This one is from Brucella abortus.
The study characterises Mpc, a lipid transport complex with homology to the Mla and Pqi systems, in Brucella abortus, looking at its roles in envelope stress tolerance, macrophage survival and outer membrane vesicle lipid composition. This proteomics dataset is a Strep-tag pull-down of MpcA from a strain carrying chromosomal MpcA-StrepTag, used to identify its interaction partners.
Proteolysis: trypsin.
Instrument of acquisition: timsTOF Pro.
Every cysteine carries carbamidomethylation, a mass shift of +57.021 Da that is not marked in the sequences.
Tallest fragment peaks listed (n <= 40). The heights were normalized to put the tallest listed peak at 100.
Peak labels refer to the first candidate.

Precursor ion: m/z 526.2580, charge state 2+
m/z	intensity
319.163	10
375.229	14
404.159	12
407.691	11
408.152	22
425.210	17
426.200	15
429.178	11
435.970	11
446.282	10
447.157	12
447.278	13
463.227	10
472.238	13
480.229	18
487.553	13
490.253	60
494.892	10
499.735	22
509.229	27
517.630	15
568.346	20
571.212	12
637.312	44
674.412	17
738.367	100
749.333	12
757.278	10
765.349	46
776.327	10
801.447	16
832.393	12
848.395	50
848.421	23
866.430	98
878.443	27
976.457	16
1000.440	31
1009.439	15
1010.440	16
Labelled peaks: y5++ 319.163, y3 375.229, y7-NH3++ 425.210, y4-H2O 472.238, y4 490.253, y5 637.312, y6 738.367, y7-H2O 848.421, y7 866.430
Putative IDs:
#1 GQQTFDDIK - near certain
Modifications: none | Formula: C45H70N12O17 | Calculated monoisotopic mass: 1050.4982 Da | Error: +3.1 ppm | Explained intensity: 41% | Backbone bonds with an ion: 5 of 8 | Source protein: Kinesin (BruAb1_1029, Q57DA5) | Taxon: Brucella abortus | Measured neutral mass: 1050.501 Da